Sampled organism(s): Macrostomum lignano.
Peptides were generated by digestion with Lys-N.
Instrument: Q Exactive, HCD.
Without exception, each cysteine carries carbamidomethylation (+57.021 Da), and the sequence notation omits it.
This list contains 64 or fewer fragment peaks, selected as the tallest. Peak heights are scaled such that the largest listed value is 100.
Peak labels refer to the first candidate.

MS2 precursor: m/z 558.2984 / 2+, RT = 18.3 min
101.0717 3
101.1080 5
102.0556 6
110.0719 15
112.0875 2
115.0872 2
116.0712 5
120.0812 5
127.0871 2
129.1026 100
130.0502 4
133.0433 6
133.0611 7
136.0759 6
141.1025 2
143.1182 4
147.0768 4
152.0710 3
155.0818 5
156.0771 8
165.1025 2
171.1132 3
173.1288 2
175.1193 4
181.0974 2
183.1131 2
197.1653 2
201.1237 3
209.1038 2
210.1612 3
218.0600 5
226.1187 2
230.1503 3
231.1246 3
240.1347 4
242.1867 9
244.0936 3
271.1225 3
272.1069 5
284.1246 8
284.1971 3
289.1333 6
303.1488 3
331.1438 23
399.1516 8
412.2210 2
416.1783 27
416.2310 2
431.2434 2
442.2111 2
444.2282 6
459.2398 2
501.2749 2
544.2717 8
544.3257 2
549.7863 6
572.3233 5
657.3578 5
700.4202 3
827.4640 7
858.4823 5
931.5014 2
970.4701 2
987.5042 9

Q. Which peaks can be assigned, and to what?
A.
- y1+ +N, 133.0611
- y4+ +PGE, 416.1783
- y5+ +K, 544.2717
- y6+ +L, 657.3578
- y8+ +GI, 827.4640
- y9+ +C, 987.5042
- b2+ +KC, 289.1333
- b4+ +GI, 459.2398
- b5+ +L, 572.3233
- b6+ +K, 700.4202
- y2-H2O+, 244.0936
- y4-NH3+, 399.1516
- y9-NH3+, 970.4701
- b2-H2O+, 271.1225
- b2-NH3+, 272.1069
- b4-NH3+, 442.2111
- a1+, 101.1080
- a4+, 431.2434
- a5+, 544.3257
- prec-NH3++, 549.7863
- int(PGE), 284.1246
- int(GIL), 284.1971
- int(CGI), 331.1438
- int(KPGE), 412.2210
- int(CGIL), 444.2282
- E immonium, 102.0556
- C(cam) immonium, 133.0433

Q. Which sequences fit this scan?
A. KCGILKPGEN, probability 99%

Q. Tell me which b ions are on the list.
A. b2, b4, b5 and b6.

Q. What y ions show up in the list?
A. y1, y4, y5, y6, y8 and y9.

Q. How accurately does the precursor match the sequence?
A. The expected m/z is 558.2975, making the error +1.6 ppm.